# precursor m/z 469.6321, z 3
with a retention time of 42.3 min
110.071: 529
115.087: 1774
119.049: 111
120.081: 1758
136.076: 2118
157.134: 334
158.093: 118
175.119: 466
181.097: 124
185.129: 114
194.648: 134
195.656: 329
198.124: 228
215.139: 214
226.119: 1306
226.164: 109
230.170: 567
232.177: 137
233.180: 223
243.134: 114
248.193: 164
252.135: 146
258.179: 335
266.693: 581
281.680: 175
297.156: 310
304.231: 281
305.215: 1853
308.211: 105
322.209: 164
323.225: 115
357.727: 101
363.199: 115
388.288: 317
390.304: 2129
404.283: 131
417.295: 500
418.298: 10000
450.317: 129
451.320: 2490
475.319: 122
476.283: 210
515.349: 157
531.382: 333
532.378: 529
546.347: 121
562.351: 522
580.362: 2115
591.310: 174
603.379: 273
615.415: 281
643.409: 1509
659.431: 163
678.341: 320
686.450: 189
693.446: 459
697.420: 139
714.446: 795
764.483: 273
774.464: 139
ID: [TMTpro]-IPQALEK[TMTpro]
Probability correct: 99%
PTMs: a TMTpro tag on the N-terminus and a TMTpro tag on K7
Calculated mass: 1405.8790 Da
Mass error: -3.2 ppm
Intensity explained: 65%
Bonds covered: 6 of 6
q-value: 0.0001
Protein's organism: Homo sapiens
Observed mass: 1405.874 Da
Peaks accounted for: b(1) 418.298; y(1) 451.320; a(1) 390.304; y(2) 580.362; tag ion 305.215; b(3) 643.409; internal PQ 226.119; b(4) 714.446; y(2)-H2O 562.351; y(3) 693.446; internal AL-CO 157.134; internal PQA 297.156; a(3) 615.415; y(4) 764.483; internal PQ-CO 198.124; internal LE-CO 215.139; a(4) 686.450; y(2)-H2O(2+) 281.680; b(2) 515.349; b(4)-NH3 697.420; internal AL 185.129; internal LE 243.134; y(1)(2+) 226.164

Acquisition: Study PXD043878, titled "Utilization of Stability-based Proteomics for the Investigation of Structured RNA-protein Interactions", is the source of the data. The material is from Homo sapiens. The protease used was trypsin. Spectra were acquired by HCD fragmentation; the instrument was Orbitrap Exploris 480.